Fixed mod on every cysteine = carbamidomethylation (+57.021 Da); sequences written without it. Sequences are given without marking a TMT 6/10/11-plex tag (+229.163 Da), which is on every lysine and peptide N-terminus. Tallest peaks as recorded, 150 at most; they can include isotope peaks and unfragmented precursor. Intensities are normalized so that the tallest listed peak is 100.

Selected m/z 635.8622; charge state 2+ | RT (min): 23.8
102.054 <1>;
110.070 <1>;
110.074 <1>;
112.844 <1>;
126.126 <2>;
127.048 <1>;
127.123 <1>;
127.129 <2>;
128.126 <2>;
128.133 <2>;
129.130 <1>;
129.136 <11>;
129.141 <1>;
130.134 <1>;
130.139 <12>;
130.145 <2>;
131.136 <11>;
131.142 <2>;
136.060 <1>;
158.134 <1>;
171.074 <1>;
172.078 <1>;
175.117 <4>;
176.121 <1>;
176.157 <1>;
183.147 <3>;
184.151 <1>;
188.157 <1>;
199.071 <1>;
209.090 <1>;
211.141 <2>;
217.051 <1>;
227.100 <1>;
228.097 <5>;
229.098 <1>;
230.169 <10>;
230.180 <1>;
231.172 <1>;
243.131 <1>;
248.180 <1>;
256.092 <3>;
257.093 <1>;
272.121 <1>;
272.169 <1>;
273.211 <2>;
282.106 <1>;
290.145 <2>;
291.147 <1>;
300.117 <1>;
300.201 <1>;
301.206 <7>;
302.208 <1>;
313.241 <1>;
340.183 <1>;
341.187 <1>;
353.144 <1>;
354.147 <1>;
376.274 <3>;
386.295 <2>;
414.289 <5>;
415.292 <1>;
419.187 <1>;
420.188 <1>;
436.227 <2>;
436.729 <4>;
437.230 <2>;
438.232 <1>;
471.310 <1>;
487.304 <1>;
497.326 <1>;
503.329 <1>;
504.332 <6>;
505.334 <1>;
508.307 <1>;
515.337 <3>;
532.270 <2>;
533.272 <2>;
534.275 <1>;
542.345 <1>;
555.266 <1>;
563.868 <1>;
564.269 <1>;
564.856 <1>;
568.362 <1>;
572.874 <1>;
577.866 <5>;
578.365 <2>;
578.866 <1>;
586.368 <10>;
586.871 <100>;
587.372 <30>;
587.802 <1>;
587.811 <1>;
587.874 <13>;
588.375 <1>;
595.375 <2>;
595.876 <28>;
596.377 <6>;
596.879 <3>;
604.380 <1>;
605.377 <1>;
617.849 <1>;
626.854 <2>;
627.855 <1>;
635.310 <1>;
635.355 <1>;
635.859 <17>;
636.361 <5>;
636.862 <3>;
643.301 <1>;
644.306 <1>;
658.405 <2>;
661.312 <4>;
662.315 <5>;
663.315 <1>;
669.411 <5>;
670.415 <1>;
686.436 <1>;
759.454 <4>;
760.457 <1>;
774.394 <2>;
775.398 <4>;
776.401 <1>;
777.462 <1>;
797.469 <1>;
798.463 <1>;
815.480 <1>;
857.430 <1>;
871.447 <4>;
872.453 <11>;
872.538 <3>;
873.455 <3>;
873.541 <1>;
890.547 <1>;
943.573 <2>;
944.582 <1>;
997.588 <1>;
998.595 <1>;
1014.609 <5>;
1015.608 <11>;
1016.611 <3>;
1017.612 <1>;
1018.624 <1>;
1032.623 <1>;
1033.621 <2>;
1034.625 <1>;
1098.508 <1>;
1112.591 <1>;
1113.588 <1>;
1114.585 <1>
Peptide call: AVSVT(+79.97)QK 95%
Chemical formula: C47[13C]8H98N11[15N]2O18P
Mass error: -0.1 ppm
Bond coverage: 6 of 6
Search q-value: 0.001
Source protein: EIF-2-alpha kinase GCN2 isoform X1 (eif2ak4, A0AC58HPY6)
Protein positions: 1407-1413
Taxon: Danio rerio
Precursor neutral mass: 1269.710 Da
Residues whose order the peaks leave open: none
Fragment annotation: 376.274 [y1] | 504.332 [y2] | 871.447 [y5] | 436.227 [y5++] | 301.206 [b1] | 487.304 [b3] | 586.368 [b4] | 686.436 [y4-H3PO4] | 872.538 [y6-H3PO4] | 568.362 [b4-H2O] | 669.411 [b5-H3PO4] | 797.469 [b6-H3PO4] | 273.211 [a1] | 586.871 [precursor-H3PO4++] | 626.854 [precursor-H2O++] | 635.859 [precursor++] | 230.169 [whole tag] | 126.126 [tag reporter] | 127.123 [tag reporter] | 127.129 [tag reporter] | 128.126 [tag reporter] | 128.133 [tag reporter] | 129.130 [tag reporter] | 129.136 [tag reporter] | 129.141 [tag reporter] | 130.134 [tag reporter] | 130.139 [tag reporter] | 130.145 [tag reporter] | 131.136 [tag reporter] | 131.142 [tag reporter] | 231.172 [whole tag isotope] | 302.208 [b1 isotope] | 505.334 [y2 isotope] | 587.372 [precursor-H3PO4++ isotope] | 587.874 [precursor-H3PO4++ 2nd isotope] | 588.375 [precursor-H3PO4++ 3rd isotope] | 636.361 [precursor++ isotope] | 636.862 [precursor++ 2nd isotope] | 670.415 [b5-H3PO4 isotope] | 873.541 [y6-H3PO4 isotope]

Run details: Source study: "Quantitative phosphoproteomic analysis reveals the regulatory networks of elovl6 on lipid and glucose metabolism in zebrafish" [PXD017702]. The material is from Danio rerio. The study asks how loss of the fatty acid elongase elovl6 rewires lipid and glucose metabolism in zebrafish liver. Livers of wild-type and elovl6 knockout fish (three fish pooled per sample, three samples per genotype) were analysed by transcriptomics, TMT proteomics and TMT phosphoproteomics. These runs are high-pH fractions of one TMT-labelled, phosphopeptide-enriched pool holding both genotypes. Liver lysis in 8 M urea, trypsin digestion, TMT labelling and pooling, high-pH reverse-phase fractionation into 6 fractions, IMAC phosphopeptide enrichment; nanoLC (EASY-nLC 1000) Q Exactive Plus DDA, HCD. The sample: material: liver; extract: IMAC phosphopeptide enrichment; tmt mix: wild type and elovl6 knockout livers. Digestion enzyme: trypsin. The measurements used Q Exactive Plus as the mass spectrometer and HCD for fragmentation.